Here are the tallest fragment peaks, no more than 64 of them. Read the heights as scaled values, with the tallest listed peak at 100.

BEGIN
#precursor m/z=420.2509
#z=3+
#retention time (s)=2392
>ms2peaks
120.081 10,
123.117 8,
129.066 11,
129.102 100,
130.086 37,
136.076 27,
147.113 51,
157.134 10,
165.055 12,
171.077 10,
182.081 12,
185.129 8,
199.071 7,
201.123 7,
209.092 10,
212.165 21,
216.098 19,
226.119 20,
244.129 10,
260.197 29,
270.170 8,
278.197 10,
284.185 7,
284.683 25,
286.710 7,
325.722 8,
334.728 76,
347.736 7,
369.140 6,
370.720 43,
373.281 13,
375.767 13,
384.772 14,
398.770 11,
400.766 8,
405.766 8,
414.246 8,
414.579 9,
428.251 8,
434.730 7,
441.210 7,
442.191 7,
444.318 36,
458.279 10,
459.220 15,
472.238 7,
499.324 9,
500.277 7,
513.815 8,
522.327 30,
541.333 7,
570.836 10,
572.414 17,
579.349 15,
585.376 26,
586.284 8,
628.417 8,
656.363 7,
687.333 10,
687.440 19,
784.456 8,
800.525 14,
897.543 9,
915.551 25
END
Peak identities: {"y1 +K": 147.113, "y2 +L": 260.197, "y3 +L": 373.281, "y4 +A": 444.318, "y5 +K": 572.414, "y5(2+)": 286.710, "y6 +D": 687.440, "y7 +L": 800.525, "y7(2+)": 400.766, "y8 +D": 915.551, "y8(2+)": 458.279, "y9(2+) +K": 522.327, "y10(2+) +N": 579.349, "b2 +TN": 216.098, "b4 +KD": 459.220, "b6 +LD": 687.333, "b9(2+) +KAL": 500.277, "y1-H2O": 129.102, "y1-NH3": 130.086, "y5-NH3(2+)": 278.197, "y8-H2O": 897.543, "y9-NH3(2+)": 513.815, "y10-NH3(2+)": 570.836, "b2-NH3": 199.071, "b4-H2O": 441.210, "b4-NH3": 442.191, "b8-H2O(2+)": 434.730, "precursor-H2O(3+)": 414.246, "precursor-NH3(3+)": 414.579, "internal AL-CO": 157.134, "internal AL": 185.129, "internal KD": 244.129, "internal LDKA": 428.251, "internal KDLD": 472.238}
Interpretation: TNKDLDKALLK 99%
PTMs: none | Calculated monoisotopic mass: 1257.7293 Da | Precursor mass error: +1.3 ppm | Share of listed intensity explained: 57% | Bond coverage: 10 of 10 | Source protein: Hydroxymethylglutaryl-CoA synthase, mitochondrial (HMGCS2, P54868) | Precursor neutral mass: 1257.731 Da | Order not fixed by the main ion series: none

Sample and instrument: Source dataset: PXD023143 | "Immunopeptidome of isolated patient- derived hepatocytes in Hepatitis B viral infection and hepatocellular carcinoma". The sample was sourced from Homo sapiens. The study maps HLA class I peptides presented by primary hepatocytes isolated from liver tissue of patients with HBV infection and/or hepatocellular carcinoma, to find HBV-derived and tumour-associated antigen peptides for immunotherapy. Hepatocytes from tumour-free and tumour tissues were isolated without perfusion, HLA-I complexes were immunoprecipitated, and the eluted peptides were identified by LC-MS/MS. Experimental condition: extract: HLA-I bound peptides (immunoprecipitation). No enzymatic digestion preceded the measurement of these peptides. Spectra were acquired by HCD fragmentation; the instrument was Orbitrap Fusion Lumos.